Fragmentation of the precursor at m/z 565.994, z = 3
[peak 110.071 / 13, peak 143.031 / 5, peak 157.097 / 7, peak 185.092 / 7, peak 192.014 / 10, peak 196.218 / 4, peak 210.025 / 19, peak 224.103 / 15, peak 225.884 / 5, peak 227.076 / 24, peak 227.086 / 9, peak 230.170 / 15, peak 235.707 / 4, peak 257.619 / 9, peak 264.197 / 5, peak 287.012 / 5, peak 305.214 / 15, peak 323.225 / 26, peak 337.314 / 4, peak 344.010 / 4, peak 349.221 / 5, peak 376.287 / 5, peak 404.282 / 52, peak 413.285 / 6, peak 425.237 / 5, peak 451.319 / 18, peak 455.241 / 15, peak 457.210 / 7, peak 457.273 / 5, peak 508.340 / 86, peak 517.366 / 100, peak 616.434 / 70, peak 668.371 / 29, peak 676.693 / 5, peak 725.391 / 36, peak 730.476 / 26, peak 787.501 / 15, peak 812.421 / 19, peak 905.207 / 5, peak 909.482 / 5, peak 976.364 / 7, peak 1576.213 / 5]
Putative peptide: [TMTpro]-VLVNGPSGC[Carbamidomethyl]GK[TMTpro] (99%)
Chemical formula: C61[13C]14H128N16[15N]4O21S | Intensity explained: 69% | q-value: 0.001 | Precursor neutral mass: 1694.960 Da | Order not shown by the fragments: none
Fragment matches: [(157.097, "PS-CO internal"), (185.092, "PS internal"), (305.214, "whole tag"), (376.287, "a1"), (404.282, "b1"), (451.319, "y1"), (455.241, "y6 2+"), (508.340, "y2"), (517.366, "b2"), (616.434, "b3"), (668.371, "y3"), (725.391, "y4"), (730.476, "b4"), (787.501, "b5"), (812.421, "y5"), (909.482, "y6")]

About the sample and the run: Cleavage enzyme: trypsin. The instrument was Orbitrap Exploris 480. Fragment peaks have been charge-reduced to 1+ wherever their charge could be determined.